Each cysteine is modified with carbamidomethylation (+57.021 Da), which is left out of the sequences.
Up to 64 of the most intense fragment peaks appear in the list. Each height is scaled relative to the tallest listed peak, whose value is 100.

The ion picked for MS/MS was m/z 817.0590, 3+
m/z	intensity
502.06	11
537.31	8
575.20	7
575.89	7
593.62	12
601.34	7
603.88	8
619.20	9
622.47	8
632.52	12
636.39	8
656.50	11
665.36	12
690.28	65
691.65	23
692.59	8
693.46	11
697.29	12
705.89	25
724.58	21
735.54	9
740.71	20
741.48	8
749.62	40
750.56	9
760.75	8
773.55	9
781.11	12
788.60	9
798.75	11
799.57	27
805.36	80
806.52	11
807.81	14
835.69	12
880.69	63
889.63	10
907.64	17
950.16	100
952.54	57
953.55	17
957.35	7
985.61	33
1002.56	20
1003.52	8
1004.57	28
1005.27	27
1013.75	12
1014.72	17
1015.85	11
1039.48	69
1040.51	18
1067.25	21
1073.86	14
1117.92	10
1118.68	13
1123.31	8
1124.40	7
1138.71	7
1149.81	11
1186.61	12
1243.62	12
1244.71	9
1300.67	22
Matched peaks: 690.28 y5 | 805.36 y6 +D | 952.54 y7 +F | 1039.48 y8 +S | 1186.61 y9 +F | 1243.62 y10 +G | 622.47 y10^2 | 1300.67 y11 +G | 724.58 y12^2 +F | 781.11 y13^2 +L | 907.64 y16^2 +GPV | 957.35 y17^2 +V | 537.31 b5 | 636.39 b6 +V | 693.46 b7 +G | 889.63 b9 +PV | 1002.56 b10 +L | 502.06 b10^2 | 1149.81 b11 +F | 603.88 b12^2 +G | 632.52 b13^2 +G | 705.89 b14^2 +F | 749.62 b15^2 +S | 880.69 b17^2 +FD | 1073.86 b20^2 +PCE | 985.61 b10-NH3 | 806.52 y6 13C | 953.55 y7 13C | 1003.52 b10 13C | 1040.51 y8 13C | 1244.71 y10 13C
Candidates, best first: {"LQHSAVGPVLFGGFSFDPCEER": 0.99}
Modified residues: only the fixed ones | Formula: C110H161N29O33S | Calculated mass: 2448.1532 Da | Intensity explained: 59% | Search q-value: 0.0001

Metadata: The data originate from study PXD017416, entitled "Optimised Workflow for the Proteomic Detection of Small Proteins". Organism: Bacillus subtilis subsp. subtilis str. 168. Proteolytic enzyme: trypsin. Tandem mass spectra were obtained by CID. Fragment tolerance: 0.5 m/z.